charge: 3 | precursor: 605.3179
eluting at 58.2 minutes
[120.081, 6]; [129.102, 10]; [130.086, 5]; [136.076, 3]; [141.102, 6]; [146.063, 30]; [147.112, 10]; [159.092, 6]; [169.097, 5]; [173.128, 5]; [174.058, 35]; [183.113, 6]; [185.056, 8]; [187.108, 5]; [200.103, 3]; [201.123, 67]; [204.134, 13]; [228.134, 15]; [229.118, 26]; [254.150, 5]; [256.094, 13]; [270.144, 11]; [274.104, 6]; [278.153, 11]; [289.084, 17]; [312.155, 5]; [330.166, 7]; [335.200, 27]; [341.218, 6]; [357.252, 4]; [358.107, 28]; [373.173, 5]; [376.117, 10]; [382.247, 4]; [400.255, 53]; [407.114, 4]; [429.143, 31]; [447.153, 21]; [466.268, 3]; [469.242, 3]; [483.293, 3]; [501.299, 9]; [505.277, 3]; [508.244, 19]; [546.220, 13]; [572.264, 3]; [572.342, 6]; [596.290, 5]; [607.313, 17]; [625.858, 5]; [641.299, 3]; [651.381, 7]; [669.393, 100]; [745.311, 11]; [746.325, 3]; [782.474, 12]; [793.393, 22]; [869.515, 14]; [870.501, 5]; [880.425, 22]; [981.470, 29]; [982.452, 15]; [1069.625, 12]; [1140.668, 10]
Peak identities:
- 147.11: y1+ +K
- 204.13: y2+ +G
- 400.26: y4+ +PV
- 501.30: y5+ +T
- 572.34: y6+ +A
- 669.39: y7+ +P
- 335.20: y7++
- 782.47: y8+ +L
- 869.52: y9+ +S
- 1069.63: y11+ +SL
- 1140.67: y12+ +A
- 174.06: b1+ +[+42.0106]-M
- 289.08: b2+ +D
- 376.12: b3+ +S
- 447.15: b4+ +A
- 546.22: b5+ +V
- 745.31: b7+ +QA
- 129.10: y1-H2O+
- 130.09: y1-NH3+
- 187.11: y2-NH3+
- 382.25: y4-H2O+
- 483.29: y5-H2O+
- 651.38: y7-H2O+
- 625.86: y13-H2O++
- 358.11: b3-H2O+
- 429.14: b4-H2O+
- 146.06: a1+
- 141.10: PA-CO internal
- 169.10: PA internal
- 173.13: SL-CO internal
- 183.11: SL-H2O internal
- 200.10: QA internal
- 201.12: SL internal
- 228.13: VQ internal
- 254.15: PVG internal
- 256.09: DSA-H2O internal
- 270.14: PAT internal
- 274.10: DSA internal
- 373.17: DSAV internal
- 466.27: PATPV internal
Sequence: [+42.0106]-MDSAVQASLSLPATPVGK (0.99)
Monoisotopic mass: 1812.9292 Da; Explained intensity: 73%; Protein: Nuclear distribution protein nudE-like 1 (NDEL1, Q9GZM8); Protein positions: 206-223

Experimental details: This one is from Homo sapiens. The protease here was trypsin. The method of fragmentation was HCD.